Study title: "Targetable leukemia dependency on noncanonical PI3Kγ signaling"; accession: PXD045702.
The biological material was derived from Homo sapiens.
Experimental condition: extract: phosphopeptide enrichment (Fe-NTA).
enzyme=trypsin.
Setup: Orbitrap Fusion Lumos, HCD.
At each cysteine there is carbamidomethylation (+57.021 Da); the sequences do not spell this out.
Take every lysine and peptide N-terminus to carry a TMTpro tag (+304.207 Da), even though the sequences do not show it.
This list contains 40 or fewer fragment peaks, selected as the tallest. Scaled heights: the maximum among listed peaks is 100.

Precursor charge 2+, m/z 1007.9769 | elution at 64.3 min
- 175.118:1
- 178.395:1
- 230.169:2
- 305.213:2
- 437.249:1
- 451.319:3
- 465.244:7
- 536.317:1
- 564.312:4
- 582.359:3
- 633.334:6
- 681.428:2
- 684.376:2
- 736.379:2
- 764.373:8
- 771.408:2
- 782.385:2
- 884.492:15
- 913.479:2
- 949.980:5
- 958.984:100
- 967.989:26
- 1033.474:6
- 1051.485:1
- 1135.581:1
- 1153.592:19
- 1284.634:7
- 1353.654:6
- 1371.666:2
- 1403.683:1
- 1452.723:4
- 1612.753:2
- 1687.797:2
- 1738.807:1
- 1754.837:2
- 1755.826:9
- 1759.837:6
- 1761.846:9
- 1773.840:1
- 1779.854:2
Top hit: CVS[Phospho]MPGDISGLQGGPR (high)
Molecular formula: C74[13C]7H137N22[15N]2O29PS2; Error: +2.7 ppm; Share of listed intensity explained: 69%; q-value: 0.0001; Protein: Patatin-like phospholipase domain-containing protein 6 (PNPLA6, Q8IY17); Protein positions: 418-433; Neutral mass: 2013.939 Da; Order taken from the database: P5-D7, G10-P15
Matched peaks: parent-H3PO4²⁺ at 958.984; y12 at 1153.592; y9 at 884.492; b4-H3PO4 at 764.373; b1 at 465.244; y13 at 1284.634; y14-H3PO4 at 1353.654; b3-H3PO4 at 633.334; b7-H3PO4 at 1033.474; y15-H3PO4 at 1452.723; b2 at 564.312; cleaved tag at 305.213; y8 at 771.408; y7 at 684.376; a2 at 536.317; b11-H3PO4 at 1403.683; a1 at 437.249; y1 at 175.118; y12-H2O at 1135.581